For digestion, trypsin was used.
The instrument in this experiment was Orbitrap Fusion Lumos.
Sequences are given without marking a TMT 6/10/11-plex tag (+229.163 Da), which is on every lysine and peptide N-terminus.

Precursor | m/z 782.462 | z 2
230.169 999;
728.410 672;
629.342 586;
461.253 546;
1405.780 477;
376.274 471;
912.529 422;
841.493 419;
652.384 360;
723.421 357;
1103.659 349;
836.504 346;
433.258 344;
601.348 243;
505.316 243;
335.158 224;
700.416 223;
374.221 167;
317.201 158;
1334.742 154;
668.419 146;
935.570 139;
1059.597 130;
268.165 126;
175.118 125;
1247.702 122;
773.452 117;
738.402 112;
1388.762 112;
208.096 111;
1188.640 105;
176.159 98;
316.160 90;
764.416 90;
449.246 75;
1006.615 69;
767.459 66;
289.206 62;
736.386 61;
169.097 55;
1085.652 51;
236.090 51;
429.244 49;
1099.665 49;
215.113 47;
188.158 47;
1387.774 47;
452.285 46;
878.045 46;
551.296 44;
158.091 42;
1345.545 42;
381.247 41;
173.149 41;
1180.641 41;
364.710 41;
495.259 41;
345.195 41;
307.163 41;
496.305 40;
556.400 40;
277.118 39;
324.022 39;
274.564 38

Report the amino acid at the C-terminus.
Lysine, K.

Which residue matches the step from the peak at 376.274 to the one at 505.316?
Gap of 129.042 observed, consistent with residue mass 129.043 for glutamate (E).

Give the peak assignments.
y1 = 376.274 | y2 = 505.316 | y3 = 652.384 | y4 = 723.421 | y5 = 836.504 | y6 = 935.570 | y7 = 1006.615 | y8 = 1103.659 | y10 = 1247.702 | b1 = 317.201 | b2 = 374.221 | b3 = 461.253 | b5 = 629.342 | b6 = 728.410 | b7 = 841.493 | b8 = 912.529 | b9 = 1059.597 | b10 = 1188.640 | y8-H2O = 1085.652 | a1 = 289.206 | a3 = 433.258 | a5 = 601.348 | a6 = 700.416 | prec-H2O++ = 773.452 | internal PA = 169.097 | internal PAV = 268.165 | internal FE = 277.118 | internal PAVL = 381.247 | internal PAVLA = 452.285 | intact tag = 230.169

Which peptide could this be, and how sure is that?
SGSPAVLAFEK (0.99)

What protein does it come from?
BIG2 domain-containing protein (A0A8C0YZP7), residues 1725 to 1735 (other genes whose proteins hold it: 6).

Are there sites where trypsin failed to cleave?
It has none.

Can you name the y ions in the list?
y1, y2, y3, y4, y5, y6, y7, y8 and y10.

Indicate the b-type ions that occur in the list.
b1, b2, b3, b5, b6, b7, b8, b9 and b10.